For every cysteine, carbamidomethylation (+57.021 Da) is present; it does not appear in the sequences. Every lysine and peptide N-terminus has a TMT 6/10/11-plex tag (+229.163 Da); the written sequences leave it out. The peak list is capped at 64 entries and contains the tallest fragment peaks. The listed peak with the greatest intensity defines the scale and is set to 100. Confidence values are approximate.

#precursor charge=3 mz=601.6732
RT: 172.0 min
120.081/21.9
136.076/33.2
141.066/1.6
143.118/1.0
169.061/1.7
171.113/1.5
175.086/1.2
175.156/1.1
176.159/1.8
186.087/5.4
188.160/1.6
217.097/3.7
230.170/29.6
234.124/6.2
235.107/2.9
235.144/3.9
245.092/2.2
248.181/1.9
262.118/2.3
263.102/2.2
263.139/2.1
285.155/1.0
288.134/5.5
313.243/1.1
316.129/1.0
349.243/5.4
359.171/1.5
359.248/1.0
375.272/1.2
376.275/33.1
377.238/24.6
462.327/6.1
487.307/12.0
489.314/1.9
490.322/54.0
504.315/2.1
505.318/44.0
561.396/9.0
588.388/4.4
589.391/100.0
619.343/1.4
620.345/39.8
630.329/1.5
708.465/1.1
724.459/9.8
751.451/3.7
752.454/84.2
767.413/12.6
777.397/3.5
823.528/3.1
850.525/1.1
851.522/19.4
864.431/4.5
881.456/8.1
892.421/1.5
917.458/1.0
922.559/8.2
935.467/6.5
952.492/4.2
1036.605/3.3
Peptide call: FLVYVANFDEK
Confidence: 0.99
PTMs: only the fixed ones
Calculated monoisotopic mass: 1802.0020 Da
Precursor error: -2.4 ppm
Share of listed intensity explained: 92%
Backbone bonds with an ion: 10 of 10
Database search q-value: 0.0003
Protein: Rab GDP dissociation inhibitor beta (GDI2, P50395)
Protein positions: 143-153
Protein's organism: Homo sapiens
Neutral mass: 1801.998 Da
Order not fixed by the main ion series: none
Assigned peaks: 589.391 = b3, 752.454 = b4, 490.322 = b2, 505.318 = y2, 620.345 = y3, 136.076 = Imm-Y, 376.275 = y1, 230.170 = intact tag, 377.238 = b1, 120.081 = Imm-F, 851.522 = b5, 767.413 = y4, 487.307 = y2-H2O, 724.459 = a4, 561.396 = a3, 922.559 = b6, 881.456 = y5, 935.467 = y6-NH3, 234.124 = NF-CO internal, 462.327 = a2, 349.243 = a1, 186.087 = AN internal, 864.431 = y5-NH3, 952.492 = y6, 235.144 = VY-CO internal, 1036.605 = b7, 823.528 = a5, 235.107 = FD-CO internal, 262.118 = NF internal, 263.102 = FD internal, 263.139 = VY internal, 171.113 = VA internal, 143.118 = VA-CO internal, 285.155 = VAN internal, 359.248 = y1-NH3

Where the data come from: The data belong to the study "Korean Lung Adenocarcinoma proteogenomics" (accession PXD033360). Species of origin: Homo sapiens. The sample: material: lung tissue; clinical group: never-smoker lung adenocarcinoma without EGFR or ALK alteration; extract: tryptic peptides, high-pH reversed-phase fraction, global proteome; fraction: 23. The digest was prepared with trypsin. The measurements used Q Exactive as the mass spectrometer and HCD for fragmentation.